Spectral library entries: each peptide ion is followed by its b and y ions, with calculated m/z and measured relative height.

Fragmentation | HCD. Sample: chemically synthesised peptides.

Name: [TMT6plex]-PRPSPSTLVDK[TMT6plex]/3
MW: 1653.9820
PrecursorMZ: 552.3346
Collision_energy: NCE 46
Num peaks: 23
242.166 80 b2^2
290.692 30 b3^2
334.208 30 b4^2
376.276 999 y1
382.734 30 b5^2
426.250 130 b6^2
476.774 150 b7^2
483.324 80 b2
491.303 629 y2
533.316 60 b8^2
590.371 420 y3
640.364 30 b10^2
667.409 40 b4
703.455 110 y4
804.503 50 y5
851.494 70 b6
891.535 80 y6
952.541 160 b7
988.588 30 y7
1065.625 50 b8
1075.620 20 y8
1172.672 20 y9
1279.721 50 b10

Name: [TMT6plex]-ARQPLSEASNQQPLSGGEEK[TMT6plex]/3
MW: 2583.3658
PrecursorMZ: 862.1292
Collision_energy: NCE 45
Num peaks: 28
229.158 174 b2^2
293.187 151 b3^2
301.207 267 b1
341.714 81 b4^2
376.276 999 y1
398.256 163 b5^2
441.772 256 b6^2
457.308 604 b2
505.318 511 y2
506.293 999 b7^2
541.811 395 b8^2
585.327 325 b9^2
634.361 209 y3
642.349 523 b10^2
691.382 290 y4
706.378 244 b11^2
748.404 581 y5
770.407 58 b12^2
795.504 93 b5
835.436 813 y6
882.536 116 b6
948.520 197 y7
1011.578 314 b7
1045.573 302 y8
1082.616 93 b8
1169.648 70 b9
1283.691 197 b10
1411.749 81 b11

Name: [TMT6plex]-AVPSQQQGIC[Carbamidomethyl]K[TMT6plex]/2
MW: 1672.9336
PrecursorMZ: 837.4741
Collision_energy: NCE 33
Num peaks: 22
301.207 619 b1
376.276 120 y1
400.276 999 b2
497.328 10 b3
536.306 220 y2
584.361 40 b4
637.840 130 y9^2
649.390 40 y3
687.374 50 y10^2
706.412 170 y4
712.419 50 b5
834.471 90 y5
840.478 50 b6
962.529 50 y6
968.536 30 b7
1025.558 20 b8
1090.588 20 y7
1138.642 30 b9
1177.620 30 y8
1274.672 400 y9
1298.672 10 b10
1373.741 40 y10

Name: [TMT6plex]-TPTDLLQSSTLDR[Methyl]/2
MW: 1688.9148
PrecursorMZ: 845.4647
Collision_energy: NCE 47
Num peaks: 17
189.135 999 y1
304.162 60 y2
331.218 480 b1
417.246 40 y3
518.293 40 y4
529.318 30 b3
605.325 30 y5
644.345 509 b4
692.357 50 y6
757.429 170 b5
820.416 20 y7
870.513 60 b6
933.500 30 y8
998.572 10 b7
1046.584 60 y9
1161.611 10 y10
1359.711 20 y12

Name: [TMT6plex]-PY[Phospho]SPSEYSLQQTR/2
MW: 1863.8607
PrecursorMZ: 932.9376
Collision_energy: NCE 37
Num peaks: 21
175.119 819 y1
276.167 220 y2
404.225 360 y3
532.284 350 y4
570.253 450 b2
645.368 300 y5
657.285 689 b3
732.400 380 y6
841.369 170 b5
895.463 689 y7
970.412 649 b6
1024.506 220 y8
1111.538 120 y9
1133.475 220 b7
1208.591 999 y10
1220.507 100 b8
1295.623 400 y11
1333.591 70 b9
1461.650 130 b10
1538.652 150 y12
1690.756 280 b12

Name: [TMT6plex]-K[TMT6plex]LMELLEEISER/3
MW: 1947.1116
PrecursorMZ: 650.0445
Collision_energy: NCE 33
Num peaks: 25
175.119 627 y1
294.218 232 b1^2
304.162 23 y2
350.760 279 b2^2
391.194 116 y3
416.280 418 b3^2
480.801 929 b4^2
504.278 372 y4
537.343 743 b5^2
587.428 46 b1
593.885 581 b6^2
633.320 302 y5
658.407 767 b7^2
722.928 999 b8^2
762.363 325 y6
779.470 232 b9^2
822.986 116 b10^2
875.447 256 y7
887.507 139 b11^2
960.595 23 b4
988.531 163 y8
1073.679 23 b5
1117.573 139 y9
1248.614 70 y10
1361.698 46 y11

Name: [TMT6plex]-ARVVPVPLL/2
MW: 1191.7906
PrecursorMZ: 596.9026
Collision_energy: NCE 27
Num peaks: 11
245.186 50 y2
328.226 40 b4^2
342.239 789 y3
376.753 40 b5^2
426.287 300 b6^2
474.813 410 b7^2
531.355 999 b8^2
538.360 50 y5
556.377 20 b3
655.445 100 b4
851.566 739 b6

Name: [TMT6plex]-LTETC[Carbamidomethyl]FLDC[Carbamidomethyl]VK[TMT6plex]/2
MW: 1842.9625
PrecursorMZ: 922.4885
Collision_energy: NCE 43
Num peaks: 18
343.254 899 b1
376.276 999 y1
444.302 500 b2
475.344 230 y2
573.345 609 b3
635.375 849 y3
674.392 270 b4
750.402 240 y4
834.423 420 b5
863.486 130 y5
981.491 210 b6
1010.554 70 y6
1094.575 100 b7
1170.585 60 y7
1209.602 260 b8
1271.633 30 y8
1369.633 50 b9
1501.723 20 y10

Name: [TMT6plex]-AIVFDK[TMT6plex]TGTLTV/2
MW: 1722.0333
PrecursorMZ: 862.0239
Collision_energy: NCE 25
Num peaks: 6
414.291 333 b2
696.419 333 b9^2
752.961 999 b10^2
775.455 333 b5
803.484 999 b11^2
948.593 333 y7

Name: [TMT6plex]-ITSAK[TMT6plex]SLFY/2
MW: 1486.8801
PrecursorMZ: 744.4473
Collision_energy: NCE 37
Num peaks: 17
182.081 20 y1
329.150 40 y2
343.254 529 b1
444.302 230 b2
480.318 300 b5^2
523.834 799 b6^2
531.334 220 b3
580.376 999 b7^2
602.371 240 b4
653.910 709 b8^2
886.524 190 y5
957.561 140 y6
959.629 30 b5
1044.593 220 y7
1046.661 40 b6
1145.640 649 y8
1159.745 10 b7

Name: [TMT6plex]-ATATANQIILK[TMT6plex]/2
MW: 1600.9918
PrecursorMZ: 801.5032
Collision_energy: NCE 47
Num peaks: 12
301.207 999 b1
376.276 639 y1
402.255 929 b2
473.292 759 b3
489.360 350 y2
574.340 719 b4
602.444 160 y3
645.377 390 b5
715.528 40 y4
759.420 420 b6
887.478 250 b7
1000.562 40 b8